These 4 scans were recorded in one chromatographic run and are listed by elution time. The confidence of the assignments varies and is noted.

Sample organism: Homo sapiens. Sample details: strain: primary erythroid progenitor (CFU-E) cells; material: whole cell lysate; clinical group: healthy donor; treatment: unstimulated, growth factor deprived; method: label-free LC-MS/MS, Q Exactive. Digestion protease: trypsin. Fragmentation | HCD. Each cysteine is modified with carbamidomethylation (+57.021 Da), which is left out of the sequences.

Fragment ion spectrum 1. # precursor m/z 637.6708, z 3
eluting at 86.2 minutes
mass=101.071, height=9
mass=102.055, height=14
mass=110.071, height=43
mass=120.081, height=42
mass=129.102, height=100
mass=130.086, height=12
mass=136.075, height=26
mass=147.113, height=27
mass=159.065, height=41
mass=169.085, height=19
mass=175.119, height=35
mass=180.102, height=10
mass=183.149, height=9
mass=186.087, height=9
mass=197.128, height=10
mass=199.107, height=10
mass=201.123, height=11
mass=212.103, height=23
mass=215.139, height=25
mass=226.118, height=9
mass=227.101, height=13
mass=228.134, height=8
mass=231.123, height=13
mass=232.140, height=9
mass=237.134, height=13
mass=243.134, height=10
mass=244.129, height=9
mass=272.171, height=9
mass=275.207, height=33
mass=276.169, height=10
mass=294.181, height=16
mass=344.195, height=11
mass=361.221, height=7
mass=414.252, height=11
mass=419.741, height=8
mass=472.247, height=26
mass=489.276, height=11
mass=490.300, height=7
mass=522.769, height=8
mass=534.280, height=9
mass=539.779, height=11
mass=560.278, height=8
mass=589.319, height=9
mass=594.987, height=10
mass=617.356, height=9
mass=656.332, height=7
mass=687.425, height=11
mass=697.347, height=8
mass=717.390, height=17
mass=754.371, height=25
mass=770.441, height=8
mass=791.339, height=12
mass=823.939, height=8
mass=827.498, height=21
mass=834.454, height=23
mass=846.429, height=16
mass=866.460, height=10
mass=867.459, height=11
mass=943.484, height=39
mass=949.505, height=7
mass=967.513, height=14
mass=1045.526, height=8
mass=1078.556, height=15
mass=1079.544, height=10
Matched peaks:
175.12,y1 +R
361.22,y3 +SV
489.28,y4 +Q
717.39,y6 +EV
846.43,y7 +E
943.48,y8 +P
472.25,y8++
522.77,y9++ +T
243.13,b2 +EL
656.33,b5 +QRE
866.46,b7 +PL
967.51,b8 +T
344.20,y3-NH3
949.51,b8-H2O
102.06,a1
215.14,a2
101.07,Imm-Q
867.46,b7 isotope
Peptide: ELQREPLTPEEVQSVR selected as M+1 (90%)
Monoisotopic mass: 1908.9905 Da
Matched intensity: 27%
Cleavages seen: 9 of 15
Source protein: Anamorsin (CIAPIN1, Q6FI81)
Residues: 129-144
Protein's organism: Homo sapiens
Residues the ladder does not order: E1-L2, Q3-E5, P6-L7, E11-V12, S14-V15

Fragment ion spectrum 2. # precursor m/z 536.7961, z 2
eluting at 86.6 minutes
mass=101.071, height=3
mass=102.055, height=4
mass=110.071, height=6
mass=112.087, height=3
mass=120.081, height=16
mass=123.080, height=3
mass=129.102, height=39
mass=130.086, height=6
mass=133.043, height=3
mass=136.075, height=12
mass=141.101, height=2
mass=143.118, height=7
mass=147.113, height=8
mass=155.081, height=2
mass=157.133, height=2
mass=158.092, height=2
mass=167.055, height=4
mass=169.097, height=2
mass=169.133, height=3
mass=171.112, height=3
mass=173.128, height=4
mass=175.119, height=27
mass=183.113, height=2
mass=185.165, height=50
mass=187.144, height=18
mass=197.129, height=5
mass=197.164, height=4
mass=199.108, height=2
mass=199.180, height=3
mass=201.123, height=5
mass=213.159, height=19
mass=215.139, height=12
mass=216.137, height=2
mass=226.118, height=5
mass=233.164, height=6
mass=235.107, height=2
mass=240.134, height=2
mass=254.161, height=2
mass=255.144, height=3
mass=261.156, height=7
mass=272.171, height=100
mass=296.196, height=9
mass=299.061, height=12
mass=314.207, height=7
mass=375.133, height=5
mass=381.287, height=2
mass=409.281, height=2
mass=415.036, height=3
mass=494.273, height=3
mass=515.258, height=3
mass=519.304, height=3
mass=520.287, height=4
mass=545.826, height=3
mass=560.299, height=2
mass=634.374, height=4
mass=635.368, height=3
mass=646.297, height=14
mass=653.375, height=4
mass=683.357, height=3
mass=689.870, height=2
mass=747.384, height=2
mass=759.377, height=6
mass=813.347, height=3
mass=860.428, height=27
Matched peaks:
175.12,y1 +R
272.17,y2 +P
515.26,y4 +QN[+0.9840]
646.30,y5 +M
759.38,y6 +I
860.43,y7 +T
213.16,b2 +VI
314.21,b3 +T
158.09,y1-NH3
254.16,y2-H2O
255.14,y2-NH3
296.20,b3-H2O
409.28,b4-H2O
185.17,a2
187.14,int(IT-CO)
197.13,int(IT-H2O)
215.14,int(IT)
375.13,int(MQN[+0.9840])
101.07,Imm-Q
112.09,Imm-R-NH3
Peptide: VITIMQN[+0.9840]PR (95%); or VITIMQ[+0.9840]NPR (5%)
Localization is not certain.
Monoisotopic mass: 1071.5747 Da
Matched intensity: 59%
Cleavages seen: 6 of 8
Source protein: Small ribosomal subunit protein uS13 (RPS18, P62269)
Residues: 67-75
Protein's organism: Homo sapiens
Residues the ladder does not order: V1-I2, Q6-N7

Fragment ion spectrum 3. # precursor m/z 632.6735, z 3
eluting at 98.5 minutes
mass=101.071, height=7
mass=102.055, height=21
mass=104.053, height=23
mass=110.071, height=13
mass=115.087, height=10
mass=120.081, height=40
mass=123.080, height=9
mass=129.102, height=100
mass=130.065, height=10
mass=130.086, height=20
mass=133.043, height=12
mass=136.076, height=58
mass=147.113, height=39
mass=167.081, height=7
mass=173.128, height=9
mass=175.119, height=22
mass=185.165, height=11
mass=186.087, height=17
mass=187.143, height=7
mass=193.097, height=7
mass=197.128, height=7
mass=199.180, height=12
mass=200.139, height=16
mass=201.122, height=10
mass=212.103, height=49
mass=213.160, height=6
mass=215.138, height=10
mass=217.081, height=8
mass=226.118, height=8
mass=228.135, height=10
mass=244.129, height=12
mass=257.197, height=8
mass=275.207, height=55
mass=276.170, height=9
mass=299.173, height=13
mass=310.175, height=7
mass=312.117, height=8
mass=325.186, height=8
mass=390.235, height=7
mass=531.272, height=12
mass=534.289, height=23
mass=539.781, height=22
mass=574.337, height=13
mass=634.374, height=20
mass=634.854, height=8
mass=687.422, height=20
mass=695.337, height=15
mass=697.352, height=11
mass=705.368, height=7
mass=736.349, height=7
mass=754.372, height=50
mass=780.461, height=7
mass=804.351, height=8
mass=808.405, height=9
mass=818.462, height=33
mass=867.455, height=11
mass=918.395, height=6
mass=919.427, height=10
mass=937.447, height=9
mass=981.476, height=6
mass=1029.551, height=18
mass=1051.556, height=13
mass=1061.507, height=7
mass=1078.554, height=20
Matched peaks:
147.11,y1 +K
275.21,y2 +K
390.24,y3 +N[+0.9840]
534.29,y5 +GS
697.35,y6 +Y
754.37,y7 +G
867.46,y8 +I
1078.55,y10 +PN
539.78,y10++
276.17,b2 +FK
574.34,b5 +GQI
687.42,b6 +L
818.46,b7 +M
1029.55,b9 +PN
129.10,y1-H2O
130.09,y1-NH3
257.20,y2-H2O
531.27,y10-NH3++
186.09,int(GQ)
200.14,int(NI-CO)
212.10,int(PN)
228.14,int(NI)
244.13,int(N[+0.9840]K)
299.17,int(GQI)
325.19,int(PNI)
101.07,Imm-Q
104.05,Imm-M
120.08,Imm-F
136.08,Imm-Y
Peptide: FKGQILMPNIGYGSN[+0.9840]KK (99%)
Monoisotopic mass: 1894.9975 Da
Matched intensity: 68%
Cleavages seen: 11 of 16
Source protein: Large ribosomal subunit protein eL32 (RPL32, P62910)
Residues: 49-65
Protein's organism: Homo sapiens
Residues the ladder does not order: F1-K2, G3-I5, P8-N9, G13-S14

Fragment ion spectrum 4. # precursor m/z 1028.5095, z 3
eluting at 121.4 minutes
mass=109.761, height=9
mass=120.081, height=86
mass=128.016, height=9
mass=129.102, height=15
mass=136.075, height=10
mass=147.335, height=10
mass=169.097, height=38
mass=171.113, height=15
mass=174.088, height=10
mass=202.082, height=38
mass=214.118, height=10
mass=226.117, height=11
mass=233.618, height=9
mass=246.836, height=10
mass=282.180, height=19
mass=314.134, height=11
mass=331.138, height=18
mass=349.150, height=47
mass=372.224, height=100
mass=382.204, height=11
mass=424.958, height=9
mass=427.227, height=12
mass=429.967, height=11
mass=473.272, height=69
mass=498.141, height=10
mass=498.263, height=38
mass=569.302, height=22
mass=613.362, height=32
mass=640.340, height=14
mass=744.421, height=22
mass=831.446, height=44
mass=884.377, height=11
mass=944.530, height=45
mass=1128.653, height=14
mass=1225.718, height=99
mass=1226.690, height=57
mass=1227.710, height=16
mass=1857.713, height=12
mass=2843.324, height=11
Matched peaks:
372.22,y3 +PQK
473.27,y4 +T
744.42,y7 +ATV
831.45,y8 +S
944.53,y9 +L
1128.65,y11 +AL
1225.72,y12 +P
613.36,y12++
202.08,b2 +NS
349.15,b3 +F
129.10,y1-H2O
331.14,b3-H2O
174.09,a2
169.10,int(PA)
226.12,int(PQ)
282.18,int(PAL)
314.13,int(PTD)
120.08,Imm-F
Peptide: NSFSFSDEKLN[+0.9840]SPTDSTPALLSATVTPQK (60%); or NSFSFSDEKLNSPTDSTPALLSATVTPQK selected as M+1 (25%)
Either deamidation, or the instrument picked a heavier isotope.
Source protein: Regulator of cell cycle RGCC (RGCC, Q9H4X1)
Residues: 86-114
Protein's organism: Homo sapiens